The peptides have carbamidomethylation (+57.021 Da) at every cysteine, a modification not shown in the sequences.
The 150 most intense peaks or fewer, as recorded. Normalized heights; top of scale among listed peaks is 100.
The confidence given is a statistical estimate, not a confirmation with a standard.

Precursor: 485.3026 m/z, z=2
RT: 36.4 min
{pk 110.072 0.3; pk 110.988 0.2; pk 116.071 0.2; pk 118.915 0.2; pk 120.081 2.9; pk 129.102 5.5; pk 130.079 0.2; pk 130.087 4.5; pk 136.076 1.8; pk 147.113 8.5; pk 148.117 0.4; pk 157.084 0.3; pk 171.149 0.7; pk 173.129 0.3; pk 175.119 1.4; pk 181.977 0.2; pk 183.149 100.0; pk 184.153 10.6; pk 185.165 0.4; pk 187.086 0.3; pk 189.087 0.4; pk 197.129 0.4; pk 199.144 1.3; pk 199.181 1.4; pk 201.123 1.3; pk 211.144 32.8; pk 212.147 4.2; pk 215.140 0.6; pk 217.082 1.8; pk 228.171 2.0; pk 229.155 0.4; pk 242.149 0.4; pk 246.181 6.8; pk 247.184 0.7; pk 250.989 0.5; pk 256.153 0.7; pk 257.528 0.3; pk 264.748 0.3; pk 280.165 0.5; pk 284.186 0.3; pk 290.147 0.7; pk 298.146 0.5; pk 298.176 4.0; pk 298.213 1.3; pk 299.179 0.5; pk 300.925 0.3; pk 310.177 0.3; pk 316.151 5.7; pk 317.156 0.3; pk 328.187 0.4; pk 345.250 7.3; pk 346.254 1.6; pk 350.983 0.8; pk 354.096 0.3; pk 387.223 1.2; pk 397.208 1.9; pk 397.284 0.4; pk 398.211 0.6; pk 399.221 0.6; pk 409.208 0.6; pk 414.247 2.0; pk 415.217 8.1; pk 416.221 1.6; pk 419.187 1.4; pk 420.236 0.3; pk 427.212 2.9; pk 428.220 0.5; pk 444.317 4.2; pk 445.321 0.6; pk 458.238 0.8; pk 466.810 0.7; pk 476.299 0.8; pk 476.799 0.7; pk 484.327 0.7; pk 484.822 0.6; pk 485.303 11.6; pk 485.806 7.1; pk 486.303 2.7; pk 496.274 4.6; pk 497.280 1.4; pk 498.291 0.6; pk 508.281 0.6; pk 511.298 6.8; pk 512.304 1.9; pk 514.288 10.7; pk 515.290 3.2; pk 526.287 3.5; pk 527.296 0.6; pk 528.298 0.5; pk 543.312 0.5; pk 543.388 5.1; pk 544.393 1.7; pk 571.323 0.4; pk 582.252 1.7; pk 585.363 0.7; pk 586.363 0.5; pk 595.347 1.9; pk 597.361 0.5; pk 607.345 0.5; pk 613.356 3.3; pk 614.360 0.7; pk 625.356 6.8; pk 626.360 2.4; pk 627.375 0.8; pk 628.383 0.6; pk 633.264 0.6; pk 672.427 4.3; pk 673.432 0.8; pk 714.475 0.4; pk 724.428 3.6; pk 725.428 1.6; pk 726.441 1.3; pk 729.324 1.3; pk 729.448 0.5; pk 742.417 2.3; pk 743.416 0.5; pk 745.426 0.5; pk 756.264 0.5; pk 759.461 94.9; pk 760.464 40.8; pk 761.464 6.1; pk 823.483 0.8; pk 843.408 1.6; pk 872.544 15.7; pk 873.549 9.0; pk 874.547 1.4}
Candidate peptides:
  PISEVVVVK: near certain, 99%
Chemical formula: C45H80N10O13
Precursor mass error: +0.0 ppm
Source protein: RNA-binding protein 3 (RBM3, P98179)
Position in protein: 31-39
Species: Homo sapiens
Order not fixed by the main ion series: none
Explained peaks:
- y1-H2O, 129.102
- y1-NH3, 130.087
- y1, 147.113
- y1 isotope, 148.117
- internal-VV-CO, 171.149
- internal-IS-CO, 173.129
- a2, 183.149
- a2 isotope, 184.153
- internal-SE-CO, 189.087
- internal-VV, 199.144
- internal-IS, 201.123
- b2, 211.144
- b2 isotope, 212.147
- internal-SE, 217.082
- y2-H2O, 228.171
- y2-NH3, 229.155
- y2, 246.181
- y2 isotope, 247.184
- b3-H2O, 280.165
- b3, 298.176
- internal-VVV, 298.213
- b3 isotope, 299.179
- internal-EVV-H2O, 310.177
- internal-SEV, 316.151
- internal-SEV isotope, 317.156
- internal-EVV, 328.187
- y3, 345.250
- y3 isotope, 346.254
- b4-H2O, 409.208
- internal-SEVV, 415.217
- internal-SEVV isotope, 416.221
- y4, 444.317
- y4 isotope, 445.321
- parent-H2O²⁺, 476.299
- parent-H2O²⁺ isotope, 476.799
- parent²⁺, 485.303
- parent²⁺ isotope, 485.806
- parent²⁺ 2nd isotope, 486.303
- a5, 498.291
- b5-H2O, 508.281
- b5, 526.287
- y5, 543.388
- y5 isotope, 544.393
- a6, 597.361
- b6-H2O, 607.345
- b6, 625.356
- b6 isotope, 626.360
- y6, 672.427
- y6 isotope, 673.432
- b7, 724.428
- b7 isotope, 725.428
- y7, 759.461
- y7 isotope, 760.464
- y7 2nd isotope, 761.464
- y8, 872.544
- y8 isotope, 873.549
- y8 2nd isotope, 874.547

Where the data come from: Sampled organism(s): Homo sapiens. Precursor fragmentation: HCD.